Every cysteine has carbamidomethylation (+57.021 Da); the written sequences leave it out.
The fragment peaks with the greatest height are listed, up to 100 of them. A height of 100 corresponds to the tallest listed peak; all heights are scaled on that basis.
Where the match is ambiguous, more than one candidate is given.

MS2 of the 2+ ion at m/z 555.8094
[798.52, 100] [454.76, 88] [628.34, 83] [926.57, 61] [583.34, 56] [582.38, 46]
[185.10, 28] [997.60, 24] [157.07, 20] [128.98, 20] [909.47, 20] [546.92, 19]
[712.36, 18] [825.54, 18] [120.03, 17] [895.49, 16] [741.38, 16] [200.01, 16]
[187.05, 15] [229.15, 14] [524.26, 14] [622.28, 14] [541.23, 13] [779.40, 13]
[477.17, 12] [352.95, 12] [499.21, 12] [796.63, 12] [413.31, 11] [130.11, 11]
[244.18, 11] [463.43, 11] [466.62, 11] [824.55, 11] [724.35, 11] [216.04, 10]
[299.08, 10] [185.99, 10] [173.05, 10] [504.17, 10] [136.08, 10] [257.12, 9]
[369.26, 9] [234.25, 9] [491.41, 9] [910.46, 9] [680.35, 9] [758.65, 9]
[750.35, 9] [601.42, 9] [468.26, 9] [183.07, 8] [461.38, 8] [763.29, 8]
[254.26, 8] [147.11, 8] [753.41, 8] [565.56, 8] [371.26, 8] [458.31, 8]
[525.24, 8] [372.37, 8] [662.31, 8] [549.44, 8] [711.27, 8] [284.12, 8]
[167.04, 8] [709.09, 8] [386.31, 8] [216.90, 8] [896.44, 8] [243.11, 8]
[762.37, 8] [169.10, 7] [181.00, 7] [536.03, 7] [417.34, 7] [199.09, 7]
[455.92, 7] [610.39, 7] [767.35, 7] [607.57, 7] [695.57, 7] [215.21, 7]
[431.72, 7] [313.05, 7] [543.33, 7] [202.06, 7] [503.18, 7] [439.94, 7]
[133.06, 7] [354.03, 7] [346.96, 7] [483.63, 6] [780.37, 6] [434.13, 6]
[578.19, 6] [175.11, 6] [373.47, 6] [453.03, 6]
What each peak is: y7 at 798.52, y8-18(2+) at 454.76, y5 at 628.34, y8 at 926.57, y1 or b2 at 185.10, y9 at 997.60, a2 at 157.07, b9-17 or y8-17 at 909.47, precursor-18(2+) at 546.92, y6 at 741.38, y4-17 at 524.26, y4 at 541.23, y3 at 413.31, y6-17 at 724.35, b7-18 at 680.35, y6(2+) at 371.26, y5-18 at 610.39, b3 at 313.05
Sequence: LAQGISQLDR[Label:13C(6)15N(4)]
Reliability: near certain
PTMs: a heavy SILAC label on R10
Chemical formula: C40[13C]6H81N11[15N]4O16
Calculated monoisotopic mass: 1109.6068 Da
From protein: Conserved oligomeric Golgi complex subunit 5 (COG5, Q9UP83)
Protein positions: 95-104
Residues whose order the peaks leave open: L8-R10

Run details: The sample material stems from Homo sapiens. Experimental condition: strain: HEK293 Flp-In T-REx; material: whole cell lysate; medium: SILAC DMEM high glucose with 10% dialyzed FBS; time: 72 h after siRNA transfection; silac mix: TRABD siRNA versus non-targeting siRNA. Proteins were subjected to digestion with trypsin. Acquisition details: instrument Orbitrap Ascend, fragmentation HCD. Fragment m/z values are accurate only to about 0.5.